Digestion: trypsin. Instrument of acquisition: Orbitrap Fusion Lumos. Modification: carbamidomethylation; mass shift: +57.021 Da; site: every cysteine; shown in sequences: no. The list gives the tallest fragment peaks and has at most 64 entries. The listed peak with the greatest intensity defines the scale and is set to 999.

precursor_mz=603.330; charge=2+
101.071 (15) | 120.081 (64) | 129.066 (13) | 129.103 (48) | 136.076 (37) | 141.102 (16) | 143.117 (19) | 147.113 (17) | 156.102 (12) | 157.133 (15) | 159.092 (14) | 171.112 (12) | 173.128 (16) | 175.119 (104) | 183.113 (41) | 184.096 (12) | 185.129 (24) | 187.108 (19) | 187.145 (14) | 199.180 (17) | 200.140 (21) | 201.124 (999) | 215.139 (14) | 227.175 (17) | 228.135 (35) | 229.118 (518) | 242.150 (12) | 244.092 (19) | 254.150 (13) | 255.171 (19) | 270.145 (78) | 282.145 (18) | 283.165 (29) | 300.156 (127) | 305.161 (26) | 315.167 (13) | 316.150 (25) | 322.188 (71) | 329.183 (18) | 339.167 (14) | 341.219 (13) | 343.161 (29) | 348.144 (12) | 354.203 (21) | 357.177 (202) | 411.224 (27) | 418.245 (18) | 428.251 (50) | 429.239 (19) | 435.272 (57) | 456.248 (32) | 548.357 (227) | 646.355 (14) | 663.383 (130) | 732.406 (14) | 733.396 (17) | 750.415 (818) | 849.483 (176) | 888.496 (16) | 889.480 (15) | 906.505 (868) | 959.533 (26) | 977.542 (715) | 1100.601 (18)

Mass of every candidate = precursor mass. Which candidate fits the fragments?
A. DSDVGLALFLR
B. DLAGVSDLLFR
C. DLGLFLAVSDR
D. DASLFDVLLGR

Chosen: B (DLAGVSDLLFR).

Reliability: 99%
Peak labels: [(175.12, "y1"), (322.19, "y2"), (435.27, "y3"), (548.36, "y4"), (663.38, "y5"), (750.42, "y6"), (849.48, "y7"), (906.51, "y8"), (977.54, "y9"), (229.12, "b2"), (300.16, "b3"), (357.18, "b4"), (456.25, "b5"), (305.16, "y2-NH3"), (418.25, "y3-NH3"), (646.36, "y5-NH3"), (732.41, "y6-H2O"), (733.40, "y6-NH3"), (888.50, "y8-H2O"), (889.48, "y8-NH3"), (959.53, "y9-H2O"), (282.15, "b3-H2O"), (339.17, "b4-H2O"), (201.12, "a2"), (329.18, "a4"), (428.25, "a5"), (101.07, "int AG-CO"), (129.07, "int AG"), (157.13, "int LA-CO"), (185.13, "int LA"), (187.11, "int VS"), (199.18, "int LL-CO"), (227.18, "int LL"), (228.14, "int AGV"), (242.15, "int LAG"), (315.17, "int AGVS"), (316.15, "int SDL"), (341.22, "int LAGV"), (120.08, "immonium F")]